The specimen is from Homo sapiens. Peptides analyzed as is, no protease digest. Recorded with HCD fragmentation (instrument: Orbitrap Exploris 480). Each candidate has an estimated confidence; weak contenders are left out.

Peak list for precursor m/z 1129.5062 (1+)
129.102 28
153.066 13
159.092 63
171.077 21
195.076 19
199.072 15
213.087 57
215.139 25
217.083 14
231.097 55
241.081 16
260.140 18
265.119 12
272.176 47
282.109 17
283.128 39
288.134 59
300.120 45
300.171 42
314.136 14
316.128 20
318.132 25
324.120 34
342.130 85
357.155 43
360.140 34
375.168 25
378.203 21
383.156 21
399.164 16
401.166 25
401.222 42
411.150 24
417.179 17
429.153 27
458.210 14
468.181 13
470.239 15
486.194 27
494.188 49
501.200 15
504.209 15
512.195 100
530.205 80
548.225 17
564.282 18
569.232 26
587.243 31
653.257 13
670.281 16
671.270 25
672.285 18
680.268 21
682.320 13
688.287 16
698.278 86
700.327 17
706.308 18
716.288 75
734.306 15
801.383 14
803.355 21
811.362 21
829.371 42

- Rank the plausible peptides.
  {"ETESTWLTY": "99%"}

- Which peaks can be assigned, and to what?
  159.092 is imm(W) | 231.097 is b2 | 265.119 is y2-H2O | 283.128 is y2 | 300.120 is int. TES-H2O | 318.132 is int. TES | 357.155 is int. STW-H2O | 360.140 is b3 | 375.168 is int. STW | 378.203 is y3-H2O | 401.222 is int. TWL | 429.153 is b4-H2O | 504.209 is int. ESTW | 530.205 is b5-H2O | 548.225 is b5 | 564.282 is y4-H2O | 706.308 is a6 | 716.288 is b6-H2O | 734.306 is b6 | 829.371 is b7-H2O

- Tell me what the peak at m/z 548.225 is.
  The peak at m/z 548.225 comes from b5, that is, the first 5 residues (ETEST), charge 1+.

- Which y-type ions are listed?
  y2.